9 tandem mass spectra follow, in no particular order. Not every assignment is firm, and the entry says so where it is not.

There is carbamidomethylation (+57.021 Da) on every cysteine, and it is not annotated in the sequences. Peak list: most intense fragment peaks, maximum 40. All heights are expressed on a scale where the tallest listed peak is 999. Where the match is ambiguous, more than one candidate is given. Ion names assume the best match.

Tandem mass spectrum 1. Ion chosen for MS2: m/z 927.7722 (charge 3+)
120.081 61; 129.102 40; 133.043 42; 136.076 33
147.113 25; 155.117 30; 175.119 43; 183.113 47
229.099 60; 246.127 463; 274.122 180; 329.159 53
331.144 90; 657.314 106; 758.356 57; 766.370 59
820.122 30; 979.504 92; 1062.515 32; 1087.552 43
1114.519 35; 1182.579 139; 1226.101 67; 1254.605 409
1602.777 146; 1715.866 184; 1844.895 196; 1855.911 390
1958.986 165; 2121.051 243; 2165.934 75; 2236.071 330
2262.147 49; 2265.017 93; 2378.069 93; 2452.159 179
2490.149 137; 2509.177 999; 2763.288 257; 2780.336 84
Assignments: 175.119 y1+ +R, 1114.519 y9+, 766.370 y12++ +NRF, 1602.777 y13+ +A, 1715.866 y14+ +L, 1844.895 y15+ +E, 979.504 y16++ +L, 2121.051 y17+ +Y, 2236.071 y18+ +D, 1182.579 y19++ +Q, 1226.101 y20++ +S, 1254.605 y21++ +G, 274.122 b2+ +CL, 331.144 b3+ +G, 2490.149 y21-H2O+, 133.043 a1+, 246.127 a2+, 120.081 immonium F, 136.076 immonium Y
Call: CLGSQDYLELANRFPQQAWEEAR (prob. 0.99)
Mods: only the fixed ones; Monoisotopic mass: 2780.2977 Da; Matched intensity: 50%; Protein: S phase cyclin A-associated protein in the endoplasmic reticulum (SCAPER, Q9BY12); Precursor neutral mass: 2780.295 Da

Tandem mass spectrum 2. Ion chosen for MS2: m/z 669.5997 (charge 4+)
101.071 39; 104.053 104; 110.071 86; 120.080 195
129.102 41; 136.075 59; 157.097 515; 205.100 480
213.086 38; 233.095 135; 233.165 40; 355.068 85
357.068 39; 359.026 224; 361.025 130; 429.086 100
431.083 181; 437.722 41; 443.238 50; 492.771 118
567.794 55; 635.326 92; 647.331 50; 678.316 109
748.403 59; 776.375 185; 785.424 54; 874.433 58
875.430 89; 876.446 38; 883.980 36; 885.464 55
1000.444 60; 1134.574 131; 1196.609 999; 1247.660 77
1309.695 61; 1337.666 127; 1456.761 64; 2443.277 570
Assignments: 748.403 y6+, 885.464 y7+ +H, 443.238 y7++, 492.771 y8++ +V, 1196.609 y10+ +PD, 1309.695 y11+ +I, 1456.761 y12+ +F, 785.424 y13++ +L, 2443.277 y21+, 233.095 b2+ +TM, 205.100 a2+, 213.086 int. PD, 678.316 int. PDLHSQ, 101.071 immonium Q, 104.053 immonium M, 110.071 immonium H, 120.080 immonium F
Call: TMPDLHSQPVLFIPDVHFANLQR (prob. 0.90)
Mods: none; Monoisotopic mass: 2674.3690 Da; Matched intensity: 57%; Protein: Grainyhead-like protein 2 homolog (GRHL2, Q6ISB3); Precursor neutral mass: 2674.370 Da

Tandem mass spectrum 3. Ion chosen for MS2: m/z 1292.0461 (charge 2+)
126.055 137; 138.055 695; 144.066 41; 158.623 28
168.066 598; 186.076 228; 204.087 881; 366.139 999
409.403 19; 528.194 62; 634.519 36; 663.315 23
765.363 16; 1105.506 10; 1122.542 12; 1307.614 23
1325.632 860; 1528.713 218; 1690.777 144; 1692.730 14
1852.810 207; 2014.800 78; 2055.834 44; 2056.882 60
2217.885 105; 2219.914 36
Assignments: 1852.810 y17+
Call: M[Oxidation]PQCPTLESQEGENSEEKGDSSK (prob. 0.60)
Precursor neutral mass: 2582.078 Da

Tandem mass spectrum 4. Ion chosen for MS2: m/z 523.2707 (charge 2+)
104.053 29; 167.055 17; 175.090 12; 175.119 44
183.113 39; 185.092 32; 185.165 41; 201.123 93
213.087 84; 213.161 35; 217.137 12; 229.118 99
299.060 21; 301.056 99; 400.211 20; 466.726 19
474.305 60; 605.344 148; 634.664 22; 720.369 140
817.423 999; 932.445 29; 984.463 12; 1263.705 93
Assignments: 175.119 y1+ +R, 474.305 y4+ +SVL, 605.344 y5+ +M, 720.369 y6+ +D, 817.423 y7+ +P, 932.445 y8+ +D, 466.726 y8++, 229.118 b2+ +ID, 400.211 y7-H2O++, 201.123 a2+, 185.092 int. DP-CO, 185.165 int. VL-CO, 213.087 int. DP, 213.161 int. VL, 104.053 immonium M
Call: IDPDMSVLR (prob. 0.99)
Mods: none; Monoisotopic mass: 1044.5274 Da; Matched intensity: 85%; Protein: Transcription initiation factor TFIID subunit 2 (TAF2, Q6P1X5); Precursor neutral mass: 1044.527 Da

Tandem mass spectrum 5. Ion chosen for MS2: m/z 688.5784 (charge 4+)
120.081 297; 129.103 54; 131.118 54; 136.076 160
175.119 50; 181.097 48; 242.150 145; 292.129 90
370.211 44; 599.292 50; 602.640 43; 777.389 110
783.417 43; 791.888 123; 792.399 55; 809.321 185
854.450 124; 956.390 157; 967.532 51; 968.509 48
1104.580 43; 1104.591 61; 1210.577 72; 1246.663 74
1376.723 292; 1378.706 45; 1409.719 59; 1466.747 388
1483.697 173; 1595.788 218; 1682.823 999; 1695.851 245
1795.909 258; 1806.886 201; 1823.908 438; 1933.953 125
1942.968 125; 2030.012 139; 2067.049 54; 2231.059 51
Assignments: 175.119 y1+ +R, 599.292 y5+, 783.417 y7+ +AL, 854.450 y8+ +A, 967.532 y9+ +L, 1104.591 y10+ +H, 1246.663 y12+ +AA, 1409.719 y13+ +Y, 1466.747 y14+ +G, 1595.788 y15+ +E, 1682.823 y16+ +S, 1795.909 y17+ +L, 1942.968 y18+ +F, 2231.059 y20+ +CQ, 292.129 b2+ +YQ, 809.321 b6+, 956.390 b7+ +F, 120.081 immonium F, 136.076 immonium Y
Call: YQTQCQFLSEGYAAHLAALEASHR (prob. 0.99)
Mods: only the fixed ones; Monoisotopic mass: 2750.2871 Da; Matched intensity: 57%; Protein: Membrane-associated phosphatidylinositol transfer protein 3 (PITPNM3, Q9BZ71); Precursor neutral mass: 2750.284 Da

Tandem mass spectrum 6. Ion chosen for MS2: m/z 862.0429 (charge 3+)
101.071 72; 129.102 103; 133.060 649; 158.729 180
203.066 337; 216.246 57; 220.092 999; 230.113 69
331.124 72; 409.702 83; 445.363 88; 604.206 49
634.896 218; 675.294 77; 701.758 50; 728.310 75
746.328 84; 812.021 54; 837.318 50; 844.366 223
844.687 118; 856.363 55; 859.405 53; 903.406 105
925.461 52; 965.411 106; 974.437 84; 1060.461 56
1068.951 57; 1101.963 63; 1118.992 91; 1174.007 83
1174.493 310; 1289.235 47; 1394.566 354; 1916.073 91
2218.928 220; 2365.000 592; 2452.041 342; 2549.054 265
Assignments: 133.060 y1+ +N, 220.092 y2+ +S, 837.318 y8+, 965.411 y9+ +K, 675.294 b6+, 903.406 b8+ +EV, 1118.992 b21++, 2365.000 b22+ +Q, 2452.041 b23+ +S, 203.066 y2-NH3+, 331.124 y3-NH3+, 2218.928 b21-H2O+, 1174.007 b22-H2O++, 1174.493 b22-NH3++, 856.363 p-NH3+++, 230.113 int. TQ, 101.071 immonium Q
Call: ESDTKNEVNGTSEDIKSEGDTQSN (prob. 0.90)
Mods: none; Monoisotopic mass: 2583.1056 Da; Matched intensity: 63%; Protein: Luc7-like protein 3 (LUC7L3, O95232); Precursor neutral mass: 2583.107 Da

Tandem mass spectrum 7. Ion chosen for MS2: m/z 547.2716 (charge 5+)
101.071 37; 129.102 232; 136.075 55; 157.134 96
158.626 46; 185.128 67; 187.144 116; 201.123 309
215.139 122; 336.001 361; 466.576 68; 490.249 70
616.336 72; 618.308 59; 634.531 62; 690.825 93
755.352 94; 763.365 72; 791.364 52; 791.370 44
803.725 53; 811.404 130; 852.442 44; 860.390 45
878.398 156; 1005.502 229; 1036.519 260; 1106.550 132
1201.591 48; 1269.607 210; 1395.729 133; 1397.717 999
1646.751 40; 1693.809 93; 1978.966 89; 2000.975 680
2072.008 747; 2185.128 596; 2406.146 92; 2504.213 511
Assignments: 1005.502 y8+, 1106.550 y9+ +T, 1269.607 y10+ +Y, 490.249 y12+++ +AQ, 763.365 y13++ +G, 1693.809 y15+ +PA, 2504.213 y24+, 690.825 y11-NH3++, 201.123 a2+, 101.071 immonium Q, 136.075 immonium Y
Call: DLPSGRPGTTGPAGAQYTPHSHQFPR (prob. 0.90)
Mods: none; Monoisotopic mass: 2731.3215 Da; Matched intensity: 24%; Protein: Regulatory-associated protein of mTOR (RPTOR, Q8N122); Precursor neutral mass: 2731.322 Da

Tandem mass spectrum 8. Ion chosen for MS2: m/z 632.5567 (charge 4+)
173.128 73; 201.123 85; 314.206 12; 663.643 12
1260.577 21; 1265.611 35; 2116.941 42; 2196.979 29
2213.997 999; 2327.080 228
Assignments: 1260.577 y11+, 2116.941 y18+, 2213.997 y19+ +P, 2327.080 y20+ +L, 201.123 b2+ +SL, 314.206 b3+ +L, 2196.979 b20+, 173.128 a2+
Call: SLLPEEDRNNVGEGEEEELGRR (prob. 0.60)
Precursor neutral mass: 2526.198 Da

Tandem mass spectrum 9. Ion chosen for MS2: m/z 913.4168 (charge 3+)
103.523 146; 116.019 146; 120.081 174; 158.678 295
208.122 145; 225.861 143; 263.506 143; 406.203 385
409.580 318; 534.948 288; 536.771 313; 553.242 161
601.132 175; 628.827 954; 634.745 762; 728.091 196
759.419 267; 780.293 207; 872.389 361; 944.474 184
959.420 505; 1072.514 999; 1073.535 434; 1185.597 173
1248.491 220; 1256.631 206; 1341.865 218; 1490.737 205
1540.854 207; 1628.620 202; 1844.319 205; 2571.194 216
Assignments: 406.203 y4+, 553.242 y5+ +M[Oxidation], 872.389 y8+ +GYV, 959.420 y9+ +S, 1248.491 y11+ +EC, 1072.514 b10+, 536.771 b10++, 1185.597 b11+ +I, 1256.631 b12+ +A, 628.827 b12++, 1490.737 b14+ +SF, 120.081 immonium F
Call: RGEIGLTSEEIASFECSGYVM[Oxidation]SGSR (prob. 0.90)
Mods: oxidation on M21; Monoisotopic mass: 2737.2323 Da; Matched intensity: 49%; Protein: NF-kappa-B-activating protein (NKAP, Q8N5F7); Precursor neutral mass: 2737.229 Da

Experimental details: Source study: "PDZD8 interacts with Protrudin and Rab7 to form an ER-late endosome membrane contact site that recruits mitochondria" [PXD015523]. Source organism: Homo sapiens. Enzymatic digestion was performed using trypsin. Spectra were acquired on Q Exactive Plus. Fragments with a clear isotope pattern were recalculated as singly charged ions.